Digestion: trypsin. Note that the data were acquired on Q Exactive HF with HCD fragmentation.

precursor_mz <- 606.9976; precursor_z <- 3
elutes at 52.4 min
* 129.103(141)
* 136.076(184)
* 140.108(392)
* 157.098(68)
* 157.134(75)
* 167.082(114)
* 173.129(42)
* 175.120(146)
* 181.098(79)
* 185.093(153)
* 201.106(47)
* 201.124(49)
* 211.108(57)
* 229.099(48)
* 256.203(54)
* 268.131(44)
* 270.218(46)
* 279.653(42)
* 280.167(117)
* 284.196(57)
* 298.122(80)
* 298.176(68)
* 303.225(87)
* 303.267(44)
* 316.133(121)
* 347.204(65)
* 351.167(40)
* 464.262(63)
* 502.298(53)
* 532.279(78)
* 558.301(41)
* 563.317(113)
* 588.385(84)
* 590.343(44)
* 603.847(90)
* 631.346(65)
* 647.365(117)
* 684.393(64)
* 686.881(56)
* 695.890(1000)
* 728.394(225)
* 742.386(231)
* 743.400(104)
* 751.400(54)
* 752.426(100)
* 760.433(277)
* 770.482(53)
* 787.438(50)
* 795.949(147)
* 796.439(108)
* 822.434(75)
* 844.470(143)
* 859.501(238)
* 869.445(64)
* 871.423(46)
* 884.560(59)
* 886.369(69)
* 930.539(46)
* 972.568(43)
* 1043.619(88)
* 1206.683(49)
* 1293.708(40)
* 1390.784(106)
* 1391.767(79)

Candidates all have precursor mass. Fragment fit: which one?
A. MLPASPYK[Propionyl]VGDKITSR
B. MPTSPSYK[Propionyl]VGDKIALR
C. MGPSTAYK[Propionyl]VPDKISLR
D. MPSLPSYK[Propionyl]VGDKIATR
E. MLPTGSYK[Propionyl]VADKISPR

Best fit: D
The matched b and y ions number 2 for A, 4 for B, 2 for C, 17 for D and 2 for E.

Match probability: 0.90
Assigned peaks: 129.103 is internal VG-CO, 136.076 is Imm-Y, 157.098 is internal VG, 167.082 is internal PS-H2O, 173.129 is internal SL-CO, 175.120 is y1, 185.093 is internal PS, 201.106 is a2, 201.124 is internal SL, 229.099 is b2, 256.203 is internal K[Propionyl]V-CO, 280.167 is internal PSL-H2O, 284.196 is internal K[Propionyl]V, 298.122 is b3-H2O, 298.176 is internal PSL, 316.133 is b3, 347.204 is y3, 532.279 is internal PSYK[Propionyl], 563.317 is y15+++, 588.385 is y5, 603.847 is y10++, 631.346 is internal PSYK[Propionyl]V, 647.365 is y11++, 686.881 is y12-H2O++, 695.890 is y12++, 743.400 is y7-NH3, 752.426 is y13++, 760.433 is y7, 787.438 is y14-NH3++, 795.949 is y14++, 844.470 is y15++, 859.501 is y8, 1043.619 is y9, 1206.683 is y10, 1293.708 is y11, 1390.784 is y12